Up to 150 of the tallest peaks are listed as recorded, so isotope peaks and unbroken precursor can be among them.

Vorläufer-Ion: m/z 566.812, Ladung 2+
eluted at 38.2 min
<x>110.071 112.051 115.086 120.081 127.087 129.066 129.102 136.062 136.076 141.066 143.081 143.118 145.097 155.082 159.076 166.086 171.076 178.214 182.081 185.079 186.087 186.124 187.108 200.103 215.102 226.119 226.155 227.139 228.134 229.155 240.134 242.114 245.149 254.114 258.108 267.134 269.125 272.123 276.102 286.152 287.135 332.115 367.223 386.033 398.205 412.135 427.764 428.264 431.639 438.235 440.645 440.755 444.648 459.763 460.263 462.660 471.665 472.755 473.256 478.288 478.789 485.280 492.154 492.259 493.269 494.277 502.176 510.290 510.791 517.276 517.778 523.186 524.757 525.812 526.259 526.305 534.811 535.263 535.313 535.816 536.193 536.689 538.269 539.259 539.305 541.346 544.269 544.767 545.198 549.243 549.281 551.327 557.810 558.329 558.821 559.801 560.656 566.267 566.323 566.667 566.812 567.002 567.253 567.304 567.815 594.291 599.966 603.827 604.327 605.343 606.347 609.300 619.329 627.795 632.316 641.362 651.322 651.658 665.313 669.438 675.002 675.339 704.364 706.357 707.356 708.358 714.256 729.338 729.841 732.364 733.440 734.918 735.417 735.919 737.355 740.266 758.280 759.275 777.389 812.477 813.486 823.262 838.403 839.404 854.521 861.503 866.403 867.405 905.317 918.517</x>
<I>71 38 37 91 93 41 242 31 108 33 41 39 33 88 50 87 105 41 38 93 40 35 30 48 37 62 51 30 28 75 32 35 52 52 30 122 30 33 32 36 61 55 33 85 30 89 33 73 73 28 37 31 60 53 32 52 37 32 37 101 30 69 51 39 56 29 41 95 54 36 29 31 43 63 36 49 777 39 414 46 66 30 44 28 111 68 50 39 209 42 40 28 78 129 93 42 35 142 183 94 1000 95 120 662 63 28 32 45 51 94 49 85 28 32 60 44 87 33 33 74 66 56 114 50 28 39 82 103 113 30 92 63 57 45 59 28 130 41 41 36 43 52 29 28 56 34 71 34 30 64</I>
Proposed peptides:
1. (+42.01)-ATGQKLM(+15.99)RAV (confidence 0.90)
Molecular formula: C47H85N15O15S; Calculated monoisotopic mass: 1131.6070 Da; Explained intensity: 32%; Bonds covered: 7 of 9; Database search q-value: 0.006; Taxon: Homo sapiens
Matched peaks: 187.108: a2, 215.102: b2, 254.114: b3-H2O, 272.123: b3, 367.223: y6++, 427.764: y8-CH4SO++, 428.264: y4-CH4SO, 459.763: y8++, 460.263: y8++ iso1, 472.755: b8++, 473.256: b8++ iso1, 478.288: y9-CH4SO++, 478.789: y9-CH4SO++ iso1, 492.259: y4, 510.290: y9++, 510.791: y9++ iso1, 534.811: parent-CH4SO++, 535.313: parent-CH4SO++ iso1, 535.816: parent-CH4SO++ iso2, 541.346: y5-CH4SO, 557.810: parent-H2O++, 566.812: parent++, 605.343: y5, 606.347: y5 iso1, 641.362: b6, 669.438: y6-CH4SO, 733.440: y6, 854.521: y8-CH4SO, 861.503: y7, 918.517: y8

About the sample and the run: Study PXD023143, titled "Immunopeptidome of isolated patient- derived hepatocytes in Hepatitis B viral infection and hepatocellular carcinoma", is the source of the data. The sample comes from Homo sapiens. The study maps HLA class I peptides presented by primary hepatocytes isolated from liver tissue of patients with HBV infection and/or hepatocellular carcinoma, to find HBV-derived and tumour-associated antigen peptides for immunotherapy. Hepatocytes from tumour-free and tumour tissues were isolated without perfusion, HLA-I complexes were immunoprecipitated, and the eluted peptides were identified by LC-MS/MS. Experimental condition: extract: HLA-I bound peptides (immunoprecipitation). Prep note: protease digestion skipped. Instrument: Orbitrap Fusion Lumos, HCD.